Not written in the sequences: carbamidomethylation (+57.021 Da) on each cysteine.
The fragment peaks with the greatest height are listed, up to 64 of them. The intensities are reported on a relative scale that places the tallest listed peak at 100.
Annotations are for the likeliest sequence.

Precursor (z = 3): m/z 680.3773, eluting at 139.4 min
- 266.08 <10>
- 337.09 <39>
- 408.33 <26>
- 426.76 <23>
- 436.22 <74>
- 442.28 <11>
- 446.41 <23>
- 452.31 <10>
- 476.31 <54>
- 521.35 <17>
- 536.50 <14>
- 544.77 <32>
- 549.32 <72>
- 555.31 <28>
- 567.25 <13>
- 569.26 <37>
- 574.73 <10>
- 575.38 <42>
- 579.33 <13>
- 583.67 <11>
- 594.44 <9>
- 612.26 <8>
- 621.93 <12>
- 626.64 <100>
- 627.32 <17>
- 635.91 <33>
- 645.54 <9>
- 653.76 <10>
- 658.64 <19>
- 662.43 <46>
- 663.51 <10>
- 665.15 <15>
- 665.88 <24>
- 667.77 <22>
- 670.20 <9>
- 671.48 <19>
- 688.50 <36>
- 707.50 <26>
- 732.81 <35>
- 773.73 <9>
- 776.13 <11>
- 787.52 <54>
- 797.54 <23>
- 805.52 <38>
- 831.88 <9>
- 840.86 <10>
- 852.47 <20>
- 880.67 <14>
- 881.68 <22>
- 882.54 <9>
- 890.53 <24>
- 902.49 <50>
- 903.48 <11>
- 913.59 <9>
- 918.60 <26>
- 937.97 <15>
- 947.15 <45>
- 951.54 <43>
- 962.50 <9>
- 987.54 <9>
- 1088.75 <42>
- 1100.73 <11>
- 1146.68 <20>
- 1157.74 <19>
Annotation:
446.41 → y4
575.38 → y5 +E
688.50 → y6 +L
787.52 → y7 +V
902.49 → y8 +D
1088.75 → y9 +W
544.77 → y9++
594.44 → y10++ +V
707.50 → y12++ +PE
852.47 → b7
426.76 → b7++
951.54 → b8 +V
476.31 → b8++
569.26 → b9++ +W
627.32 → b10++ +D
732.81 → b12++ +VL
797.54 → b13++ +E
840.86 → b14++ +S
947.15 → b16++ +VI
671.48 → y6-NH3
881.68 → b15-H2O++
903.48 → y8 iso1
Putative peptide: IERVQPEVWDVLESVIK [0.99]
PTMs: none | Chemical formula: C93H151N23O28 | Theoretical neutral mass: 2038.1099 Da | Explained intensity: 43% | Cleavages seen: 10 of 16 | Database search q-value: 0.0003 | Source protein: DNA-directed RNA polymerase subunit beta' (rpoC, P37871) | Position in protein: 390-406 | Organism: Bacillus subtilis | Precursor neutral mass: 2038.110 Da | Residues the ladder does not order: I1-Q5, P6-E7, V15-I16

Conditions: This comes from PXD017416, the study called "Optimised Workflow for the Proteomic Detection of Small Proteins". Derived from Bacillus subtilis subsp. subtilis str. 168. The sample: strain: 168 trp+; material: cells; extract: Lys-C digest; method: LTQ Orbitrap Elite, CID. Frag. method: CID. Low-resolution MS/MS; allow 0.5 m/z on fragment masses.